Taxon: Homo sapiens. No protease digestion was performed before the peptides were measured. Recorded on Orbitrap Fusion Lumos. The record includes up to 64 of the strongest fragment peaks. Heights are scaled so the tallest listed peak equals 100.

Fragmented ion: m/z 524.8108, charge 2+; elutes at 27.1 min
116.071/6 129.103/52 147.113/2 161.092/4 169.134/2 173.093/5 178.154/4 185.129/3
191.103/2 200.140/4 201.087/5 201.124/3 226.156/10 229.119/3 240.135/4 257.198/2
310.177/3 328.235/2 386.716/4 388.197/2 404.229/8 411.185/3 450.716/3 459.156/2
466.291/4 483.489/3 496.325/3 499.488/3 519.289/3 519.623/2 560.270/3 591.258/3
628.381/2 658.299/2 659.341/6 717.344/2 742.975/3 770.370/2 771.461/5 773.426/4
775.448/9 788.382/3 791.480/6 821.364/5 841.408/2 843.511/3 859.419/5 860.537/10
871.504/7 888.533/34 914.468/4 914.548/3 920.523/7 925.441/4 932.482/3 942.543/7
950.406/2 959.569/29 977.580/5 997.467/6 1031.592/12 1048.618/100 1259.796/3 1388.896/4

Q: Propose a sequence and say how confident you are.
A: {"KEKNKFIAA": "very high"}

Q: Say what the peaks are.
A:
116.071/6 [unassigned] 129.103/52 [unassigned] 147.113/2 [unassigned] 161.092/4 [y2] 169.134/2 [unassigned] 173.093/5 [unassigned] 178.154/4 [unassigned] 185.129/3 [unassigned]
191.103/2 [unassigned] 200.140/4 [unassigned] 201.087/5 [unassigned] 201.124/3 [unassigned] 226.156/10 [unassigned] 229.119/3 [unassigned] 240.135/4 [b2-18] 257.198/2 [unassigned]
310.177/3 [unassigned] 328.235/2 [unassigned] 386.716/4 [unassigned] 388.197/2 [unassigned] 404.229/8 [unassigned] 411.185/3 [unassigned] 450.716/3 [unassigned] 459.156/2 [unassigned]
466.291/4 [unassigned] 483.489/3 [unassigned] 496.325/3 [unassigned] 499.488/3 [unassigned] 519.289/3 [unassigned] 519.623/2 [unassigned] 560.270/3 [unassigned] 591.258/3 [unassigned]
628.381/2 [b5] 658.299/2 [unassigned] 659.341/6 [unassigned] 717.344/2 [unassigned] 742.975/3 [unassigned] 770.370/2 [unassigned] 771.461/5 [unassigned] 773.426/4 [unassigned]
775.448/9 [b6] 788.382/3 [unassigned] 791.480/6 [y7] 821.364/5 [unassigned] 841.408/2 [unassigned] 843.511/3 [unassigned] 859.419/5 [unassigned] 860.537/10 [a7]
871.504/7 [b7-17] 888.533/34 [b7] 914.468/4 [unassigned] 914.548/3 [unassigned] 920.523/7 [y8] 925.441/4 [unassigned] 932.482/3 [unassigned] 942.543/7 [b8-17]
950.406/2 [unassigned] 959.569/29 [b8] 977.580/5 [unassigned] 997.467/6 [unassigned] 1031.592/12 [unassigned] 1048.618/100 [prec] 1259.796/3 [unassigned] 1388.896/4 [unassigned]

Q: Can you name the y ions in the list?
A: y2, y7 and y8.

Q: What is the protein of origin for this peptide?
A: Receptor-type tyrosine-protein phosphatase epsilon (PTPRE, P23469), residues 199 to 207.

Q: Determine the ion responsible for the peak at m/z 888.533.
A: The ion b7 gives the peak at m/z 888.533; it corresponds to the first 7 residues (KEKNKFI), charge 1+.

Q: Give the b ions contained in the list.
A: b5, b6, b7 and b8.